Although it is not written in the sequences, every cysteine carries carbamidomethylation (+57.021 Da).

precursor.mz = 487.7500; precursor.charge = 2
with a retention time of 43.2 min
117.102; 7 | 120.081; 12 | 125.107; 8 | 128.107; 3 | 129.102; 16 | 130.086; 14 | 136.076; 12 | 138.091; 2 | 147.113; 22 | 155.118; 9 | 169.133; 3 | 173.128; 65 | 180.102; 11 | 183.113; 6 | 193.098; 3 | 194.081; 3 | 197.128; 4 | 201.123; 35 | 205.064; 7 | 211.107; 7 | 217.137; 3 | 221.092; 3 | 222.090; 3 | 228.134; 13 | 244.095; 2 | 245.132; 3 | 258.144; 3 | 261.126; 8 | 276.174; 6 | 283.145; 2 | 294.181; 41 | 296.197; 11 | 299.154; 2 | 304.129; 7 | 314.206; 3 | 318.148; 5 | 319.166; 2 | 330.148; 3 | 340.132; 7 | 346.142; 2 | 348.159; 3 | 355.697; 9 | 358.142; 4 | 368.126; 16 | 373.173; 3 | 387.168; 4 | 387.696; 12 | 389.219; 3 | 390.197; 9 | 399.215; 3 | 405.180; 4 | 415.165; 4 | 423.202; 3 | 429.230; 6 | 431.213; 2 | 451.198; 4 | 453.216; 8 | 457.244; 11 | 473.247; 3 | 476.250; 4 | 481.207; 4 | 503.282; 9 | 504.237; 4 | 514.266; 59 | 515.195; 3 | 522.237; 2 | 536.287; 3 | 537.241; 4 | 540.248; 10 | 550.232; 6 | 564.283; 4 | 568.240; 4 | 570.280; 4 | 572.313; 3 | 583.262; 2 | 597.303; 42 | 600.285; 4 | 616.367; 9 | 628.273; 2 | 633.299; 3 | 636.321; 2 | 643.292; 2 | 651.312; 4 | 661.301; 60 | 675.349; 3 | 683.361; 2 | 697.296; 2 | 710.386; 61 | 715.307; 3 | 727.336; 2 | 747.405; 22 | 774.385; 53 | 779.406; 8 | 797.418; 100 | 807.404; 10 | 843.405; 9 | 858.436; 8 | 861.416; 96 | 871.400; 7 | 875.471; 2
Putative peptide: LSLM[Oxidation]GYFK, fairly confident, 90%
PTMs: oxidation on M4
Chemical formula: C46H71N9O12S
Precursor error: -9.1 ppm
Backbone bonds with an ion: 7 of 7
Organism: Homo sapiens
Order taken from the database: none
Fragment assignments: 147.11 -> y1+ | 294.18 -> y2+ | 457.24 -> y3+ | 514.27 -> y4+ | 661.30 -> y5+ | 774.39 -> y6+ | 387.70 -> y6++ | 861.42 -> y7+ | 431.21 -> y7++ | 201.12 -> b2+ | 314.21 -> b3+ | 129.10 -> y1-H2O+ | 130.09 -> y1-NH3+ | 597.30 -> y5-CH4SO+ | 710.39 -> y6-CH4SO+ | 355.70 -> y6-CH4SO++ | 797.42 -> y7-CH4SO+ | 843.41 -> y7-H2O+ | 399.22 -> y7-CH4SO++ | 183.11 -> b2-H2O+ | 296.20 -> b3-H2O+ | 173.13 -> a2+ | 193.10 -> int GY-CO | 205.06 -> int M[Oxidation]G | 221.09 -> int GY | 261.13 -> int LM[Oxidation] | 318.15 -> int LM[Oxidation]G | 330.15 -> int SLM[Oxidation]-H2O | 348.16 -> int SLM[Oxidation] | 368.13 -> int M[Oxidation]GY | 405.18 -> int SLM[Oxidation]G | 515.20 -> int M[Oxidation]GYF | 120.08 -> immonium F | 136.08 -> immonium Y

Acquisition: The sample originates from Homo sapiens. Fragmented by HCD.